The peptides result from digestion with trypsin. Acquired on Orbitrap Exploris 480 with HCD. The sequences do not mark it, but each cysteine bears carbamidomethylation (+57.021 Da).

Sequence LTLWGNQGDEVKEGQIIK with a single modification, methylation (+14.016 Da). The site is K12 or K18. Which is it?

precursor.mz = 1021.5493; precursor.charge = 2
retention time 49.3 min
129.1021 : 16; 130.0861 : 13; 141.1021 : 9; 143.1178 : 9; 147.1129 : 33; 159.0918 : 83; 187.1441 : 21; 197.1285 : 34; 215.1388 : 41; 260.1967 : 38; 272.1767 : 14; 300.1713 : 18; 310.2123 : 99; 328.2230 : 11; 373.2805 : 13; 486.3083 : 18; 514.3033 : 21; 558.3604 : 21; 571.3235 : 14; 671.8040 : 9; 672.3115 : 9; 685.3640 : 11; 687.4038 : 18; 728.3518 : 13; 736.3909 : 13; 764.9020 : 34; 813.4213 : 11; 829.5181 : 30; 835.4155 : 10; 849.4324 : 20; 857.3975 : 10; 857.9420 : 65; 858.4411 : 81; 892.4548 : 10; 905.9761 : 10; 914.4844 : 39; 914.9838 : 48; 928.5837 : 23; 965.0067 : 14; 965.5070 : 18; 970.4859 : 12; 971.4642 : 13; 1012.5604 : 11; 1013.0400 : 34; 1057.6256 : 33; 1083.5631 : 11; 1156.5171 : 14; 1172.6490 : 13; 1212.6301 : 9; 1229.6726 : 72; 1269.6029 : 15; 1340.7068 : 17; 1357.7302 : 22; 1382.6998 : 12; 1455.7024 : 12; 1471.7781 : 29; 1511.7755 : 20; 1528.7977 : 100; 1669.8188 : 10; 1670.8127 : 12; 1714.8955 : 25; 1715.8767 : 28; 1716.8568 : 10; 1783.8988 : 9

The modification sits at K12, so the peptide is LTLWGNQGDEVK[Methyl]EGQIIK. A fit to y1 at 147.1129, y2 at 260.1967 and y5 at 558.3604 is obtained with K12 and not with K18.

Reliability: high, 90%
Identified fragments: 1528.7977 = y14, 310.2123 = b3-H2O, 159.0918 = imm W, 858.4411 = y15^2 13C, 1229.6726 = y11, 857.9420 = y15^2, 914.9838 = y16^2 13C, 215.1388 = b2, 914.4844 = y16^2, 260.1967 = y2, 764.9020 = y14^2, 1013.0400 = precursor-NH3^2, 197.1285 = b2-H2O, 147.1129 = y1, 1057.6256 = y9, 829.5181 = y7, 1471.7781 = y13, 928.5837 = y8, 1357.7302 = y12, 558.3604 = y5, 514.3033 = b4, 187.1441 = a2, 849.4324 = y15-NH3^2, 1511.7755 = y14-NH3, 486.3083 = a4, 965.5070 = y17^2 13C, 687.4038 = y6, 300.1713 = internal-LW, 1340.7068 = y12-NH3, 129.1021 = y1-H2O, 272.1767 = internal-LW-CO, 571.3235 = b5, 965.0067 = y17^2, 736.3909 = y13^2, 1172.6490 = y10, 373.2805 = y3, 130.0861 = y1-NH3, 1670.8127 = b15 13C, 328.2230 = b3, 813.4213 = b7, 685.3640 = b6, 1669.8188 = b15, 835.4155 = b15^2, 905.9761 = y16-NH3^2